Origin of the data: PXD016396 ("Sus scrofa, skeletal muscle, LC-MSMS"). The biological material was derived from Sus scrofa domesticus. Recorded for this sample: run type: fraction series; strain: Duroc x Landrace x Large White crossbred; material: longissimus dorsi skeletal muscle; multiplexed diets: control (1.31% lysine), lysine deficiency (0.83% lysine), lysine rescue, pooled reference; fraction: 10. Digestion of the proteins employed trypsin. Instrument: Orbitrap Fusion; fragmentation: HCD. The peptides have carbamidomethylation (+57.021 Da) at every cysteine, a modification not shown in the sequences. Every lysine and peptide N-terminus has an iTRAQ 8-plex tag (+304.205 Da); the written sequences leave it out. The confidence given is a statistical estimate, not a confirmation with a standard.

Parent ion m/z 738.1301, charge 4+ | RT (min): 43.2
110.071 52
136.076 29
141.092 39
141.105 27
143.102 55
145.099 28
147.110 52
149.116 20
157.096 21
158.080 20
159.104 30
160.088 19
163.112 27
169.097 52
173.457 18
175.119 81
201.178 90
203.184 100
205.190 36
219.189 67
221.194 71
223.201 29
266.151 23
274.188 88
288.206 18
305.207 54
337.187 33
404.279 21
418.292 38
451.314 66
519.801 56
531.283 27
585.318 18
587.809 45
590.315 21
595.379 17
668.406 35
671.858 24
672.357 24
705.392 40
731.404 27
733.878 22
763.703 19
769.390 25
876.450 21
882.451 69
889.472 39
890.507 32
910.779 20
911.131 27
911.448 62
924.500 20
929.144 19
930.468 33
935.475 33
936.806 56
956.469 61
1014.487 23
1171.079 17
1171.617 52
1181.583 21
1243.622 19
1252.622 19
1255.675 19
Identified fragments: y(1) at 175.119, y(2) at 274.188, y(4) at 531.283, y(4) 2+ at 266.151, y(6) at 731.404, y(8) at 889.472, y(10) at 1181.583, y(16) 2+ at 956.469, b(4) 2+ at 519.801, b(5) 2+ at 585.318, b(10) 3+ at 590.315, b(15) 3+ at 769.390, b(10)-NH3 2+ at 876.450, prec-NH3 4+ at 733.878, immonium Y at 136.076
Match: GKEDMLSQRDYESASLQEVR
Est. probability: 0.90
Modifications: only the fixed ones
Precursor mass error: -7.1 ppm
Cleavages seen: 9 of 19
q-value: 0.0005
Observed mass: 2948.491 Da
Order taken from the database: G1-D4, L6-D10, Y11-E12, S13-A14, Q17-E18